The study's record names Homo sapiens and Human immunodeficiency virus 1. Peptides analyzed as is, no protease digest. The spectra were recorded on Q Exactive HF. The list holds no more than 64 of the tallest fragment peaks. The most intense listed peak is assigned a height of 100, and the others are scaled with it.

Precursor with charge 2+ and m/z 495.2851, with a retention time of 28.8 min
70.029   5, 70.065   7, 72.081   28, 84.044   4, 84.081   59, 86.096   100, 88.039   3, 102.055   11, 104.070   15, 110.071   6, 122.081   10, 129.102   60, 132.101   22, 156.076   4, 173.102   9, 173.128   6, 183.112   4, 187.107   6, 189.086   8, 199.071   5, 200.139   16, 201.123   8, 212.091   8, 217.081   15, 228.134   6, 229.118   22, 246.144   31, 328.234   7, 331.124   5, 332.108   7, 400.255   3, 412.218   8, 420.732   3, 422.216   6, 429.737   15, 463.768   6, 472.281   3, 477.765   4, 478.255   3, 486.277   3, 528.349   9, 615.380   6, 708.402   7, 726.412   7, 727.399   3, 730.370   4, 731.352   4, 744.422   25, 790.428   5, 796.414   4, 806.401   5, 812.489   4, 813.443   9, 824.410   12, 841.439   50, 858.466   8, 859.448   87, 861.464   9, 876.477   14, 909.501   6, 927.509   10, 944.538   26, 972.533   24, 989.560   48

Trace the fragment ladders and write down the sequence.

The 2+ precursor at m/z 495.2851 corresponds to a neutral mass of 988.556 Da.

Take water plus a proton (19.018) as the start and read the y series from the C-terminus:
y1 132.101: +113.083 = L/I
y2 246.144: +114.043 = N
y? 790.428: +544.284 = an open gap
y? 861.464: +71.036 = A
From: last y ion; to: whole peptide (MH+); difference: 128.10 = K

Reading from the N-terminal end, the b series starts at a proton (1.007):
b2 200.139: +199.132 = tentatively A + K, order unknown
b3 328.234: +128.095 = K
b5 528.349: +200.115 = tentatively L/I + S, or T + V, order unknown
b6 615.380: +87.031 = S
b7 744.422: +129.042 = E
b8 858.466: +114.044 = N
Subtracting water and the last b ion from MH+: 113.09 = L/I

Partial sequence: KAK<gap 200.115>SENL. Any L could be I.

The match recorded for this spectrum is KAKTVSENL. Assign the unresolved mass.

200.115 = TV (calculated 200.116)
Total: 988.555 Da calculated, 988.556 Da from the precursor.

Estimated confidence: 99%
Matched peaks:
m/z 72.081: immonium V
m/z 84.044: immonium E-18
m/z 84.081: immonium K-17
m/z 86.096: immonium L/I
m/z 102.055: immonium E
m/z 132.101: y1
m/z 183.112: b2-17
m/z 200.139: b2
m/z 228.134: y2-18
m/z 229.118: y2-17
m/z 246.144: y2
m/z 328.234: b3
m/z 331.124: internal-SEN
m/z 400.255: internal-AKTV
m/z 420.732: b8-18^2
m/z 429.737: b8^2
m/z 486.277: parent-18^2
m/z 528.349: b5
m/z 615.380: b6
m/z 726.412: b7-18
m/z 727.399: b7-17
m/z 744.422: b7
m/z 790.428: y7
m/z 841.439: b8-17
m/z 858.466: b8
m/z 861.464: y8
m/z 989.560: parent